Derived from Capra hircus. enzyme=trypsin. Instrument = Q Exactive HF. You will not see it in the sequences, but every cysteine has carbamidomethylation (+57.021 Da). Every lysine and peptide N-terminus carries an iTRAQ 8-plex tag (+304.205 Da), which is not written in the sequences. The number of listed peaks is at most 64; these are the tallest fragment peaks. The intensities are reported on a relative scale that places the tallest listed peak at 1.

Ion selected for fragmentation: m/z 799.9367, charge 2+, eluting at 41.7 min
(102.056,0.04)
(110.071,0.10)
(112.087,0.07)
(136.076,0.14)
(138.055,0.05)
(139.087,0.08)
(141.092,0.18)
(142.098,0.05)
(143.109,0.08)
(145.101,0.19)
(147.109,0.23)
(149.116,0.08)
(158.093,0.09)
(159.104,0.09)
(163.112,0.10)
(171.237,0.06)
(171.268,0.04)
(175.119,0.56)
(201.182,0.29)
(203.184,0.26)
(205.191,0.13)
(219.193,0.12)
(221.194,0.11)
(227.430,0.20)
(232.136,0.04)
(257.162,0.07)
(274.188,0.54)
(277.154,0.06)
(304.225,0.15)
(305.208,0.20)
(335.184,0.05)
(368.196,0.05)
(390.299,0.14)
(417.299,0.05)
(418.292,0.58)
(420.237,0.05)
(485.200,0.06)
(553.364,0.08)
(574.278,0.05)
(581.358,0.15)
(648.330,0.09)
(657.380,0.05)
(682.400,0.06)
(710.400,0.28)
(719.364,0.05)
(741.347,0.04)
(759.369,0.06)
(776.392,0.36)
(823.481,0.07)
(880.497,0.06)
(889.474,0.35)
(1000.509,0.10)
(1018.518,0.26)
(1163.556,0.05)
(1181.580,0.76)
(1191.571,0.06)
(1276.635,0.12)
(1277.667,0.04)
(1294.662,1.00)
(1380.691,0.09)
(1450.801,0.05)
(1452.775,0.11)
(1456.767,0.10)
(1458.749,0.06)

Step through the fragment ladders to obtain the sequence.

A neutral mass of 1597.859 Da follows from the precursor at m/z 799.9367 with charge 2+.

For the y series, read from the C-terminus and start from water plus a proton (19.018):
y1 175.119: +156.101 = R
y2 274.188: +99.069 = V
y? 648.330: +374.142 = an unassigned stretch
y? 719.364: +71.034 = A
y? 776.392: +57.028 = G
y? 889.474: +113.082 = L/I
y? 1018.518: +129.044 = E
y? 1181.580: +163.062 = Y
The whole peptide (MH+) lies 417.29 above the last y ion, matching L/I with the terminal +304.21

The b series goes from the N-terminus, and its starting value is a proton (1.007):
b1 418.292: +417.285 = L/I with the terminal +304.21
b2 581.358: +163.066 = Y
b3 710.400: +129.042 = E
b4 823.481: +113.081 = L/I
b5 880.497: +57.016 = G

Partial sequence: LYELGA<374.142>VR. L stands for leucine or isoleucine, which have the same mass.

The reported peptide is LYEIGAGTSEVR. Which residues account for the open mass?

The gap of 374.142 is GTSE, calculated 374.144.
The peptide's calculated mass is 1597.862 Da.

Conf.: 99%
Fragment assignments: y1 175.119 | y2 274.188 | y6 648.330 | y7 719.364 | y8 776.392 | y9 889.474 | y10 1018.518 | y11 1181.580 | b1 418.292 | b2 581.358 | b3 710.400 | b4 823.481 | b5 880.497 | y1-NH3 158.093 | y2-NH3 257.162 | y5-NH3 574.278 | y8-NH3 759.369 | y10-H2O 1000.509 | y11-H2O 1163.556 | a1 390.299 | a2 553.364 | a3 682.400 | E immonium 102.056 | R-NH3 immonium 112.087 | Y immonium 136.076